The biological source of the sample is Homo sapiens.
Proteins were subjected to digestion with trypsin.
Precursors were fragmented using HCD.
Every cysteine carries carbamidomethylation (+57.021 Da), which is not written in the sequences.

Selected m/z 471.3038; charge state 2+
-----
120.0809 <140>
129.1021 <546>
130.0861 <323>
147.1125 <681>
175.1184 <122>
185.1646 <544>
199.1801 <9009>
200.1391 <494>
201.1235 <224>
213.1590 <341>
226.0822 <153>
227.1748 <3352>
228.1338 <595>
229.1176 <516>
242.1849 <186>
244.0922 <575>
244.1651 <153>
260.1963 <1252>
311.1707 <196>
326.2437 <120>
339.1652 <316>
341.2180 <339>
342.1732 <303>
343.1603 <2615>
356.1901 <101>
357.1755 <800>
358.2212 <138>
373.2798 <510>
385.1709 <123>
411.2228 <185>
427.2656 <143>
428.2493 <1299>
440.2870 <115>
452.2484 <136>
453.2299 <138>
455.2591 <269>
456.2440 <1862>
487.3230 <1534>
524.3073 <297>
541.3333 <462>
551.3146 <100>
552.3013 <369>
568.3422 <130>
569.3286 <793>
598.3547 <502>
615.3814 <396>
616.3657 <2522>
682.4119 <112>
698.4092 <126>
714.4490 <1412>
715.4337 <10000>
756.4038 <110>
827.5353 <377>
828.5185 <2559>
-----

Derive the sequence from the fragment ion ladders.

The precursor m/z of 471.3038 at charge 2+ translates to a neutral mass of 940.593 Da.

From the C-terminus, the y series, with water plus one proton (19.018) as its origin:
y1 147.1125: +128.0947 = K
y2 260.1963: +113.0838 = L/I
y3 373.2798: +113.0835 = L/I
y4 487.3230: +114.0432 = N
y5 616.3657: +129.0427 = tentatively E
y6 715.4337: +99.0680 = V
y7 828.5185: +113.0848 = L/I
End of the y ladder to MH+: 113.08 = L/I

In the b series, reading runs from the N-terminus and begins at a proton (1.007):
b2 227.1748: +226.1675 = tentatively L/I + L/I
b3 326.2437: +99.0689 = V
b5 569.3286: +243.0849 = a gap that fits D + Q, or E + N, or G + W (order open)
b6 682.4119: +113.0833 = L/I
Between the last b ion and the whole peptide (MH+ - H2O): 241.18 = a gap that fits K + L/I (order open)

So far the sequence reads LLV[129.0427 Da]NLLK, with masses in place of the unread parts. L stands for leucine or isoleucine, which have the same mass.

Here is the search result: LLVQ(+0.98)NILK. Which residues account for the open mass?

- Q(+0.98): calculated 129.043, observed 129.0427
The peptide's calculated mass is 940.596 Da.

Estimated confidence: probable, 95%
Assigned peaks: 129.1021 (y1-H2O); 130.0861 (y1-NH3); 147.1125 (y1); 185.1646 (int LV-CO); 199.1801 (a2); 200.1391 (int NI-CO); 201.1235 (int VQ(+0.98)-CO); 213.1590 (int LV); 227.1748 (b2); 228.1338 (int NI); 229.1176 (int VQ(+0.98)); 242.1849 (y2-H2O); 244.0922 (int Q(+0.98)N); 244.1651 (y4(2+)); 260.1963 (y2); 326.2437 (b3); 341.2180 (int NIL); 343.1603 (int VQ(+0.98)N); 357.1755 (int Q(+0.98)NI); 358.2212 (y6(2+)); 373.2798 (y3); 456.2440 (int LVQ(+0.98)N); 487.3230 (y4); 541.3333 (a5); 551.3146 (b5-H2O); 552.3013 (b5-NH3); 569.3286 (b5); 616.3657 (y5); 682.4119 (b6); 698.4092 (y6-NH3); 715.4337 (y6); 828.5185 (y7)